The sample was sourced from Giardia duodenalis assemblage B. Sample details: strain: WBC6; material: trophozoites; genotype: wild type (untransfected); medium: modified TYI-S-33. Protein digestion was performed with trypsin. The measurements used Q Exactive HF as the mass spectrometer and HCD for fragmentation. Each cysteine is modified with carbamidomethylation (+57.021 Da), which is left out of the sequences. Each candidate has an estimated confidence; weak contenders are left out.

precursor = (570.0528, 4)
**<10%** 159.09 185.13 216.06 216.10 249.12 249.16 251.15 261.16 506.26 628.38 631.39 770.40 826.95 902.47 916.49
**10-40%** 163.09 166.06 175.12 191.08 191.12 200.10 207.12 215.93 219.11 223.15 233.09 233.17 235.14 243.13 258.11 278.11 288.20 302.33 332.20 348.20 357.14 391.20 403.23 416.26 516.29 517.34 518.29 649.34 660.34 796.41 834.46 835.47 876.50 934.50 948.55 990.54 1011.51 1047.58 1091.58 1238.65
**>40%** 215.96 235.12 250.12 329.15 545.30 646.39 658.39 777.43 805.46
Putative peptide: NYIPHILGMFTNVMETLRK
ID confidence: 0.99
PTMs: none
Formula: C103H165N27O27S2
Mass error: +0.5 ppm
Matched intensity: 28%
Precursor neutral mass: 2276.182 Da
Order not fixed by the main ion series: N1-Y2, P4-H5, L7-M9, T16-K19
Interpreted peaks:
- a2, 250.12
- b2, 278.11
- int IPH, 348.20
- b3, 391.20
- y4, 517.34
- y5-18, 628.38
- y5, 646.39
- y13^2+, 770.40
- y6, 777.43
- y14^2+, 826.95
- b7-17, 834.46
- y7, 876.50
- y8, 990.54
- y9, 1091.58
- y10, 1238.65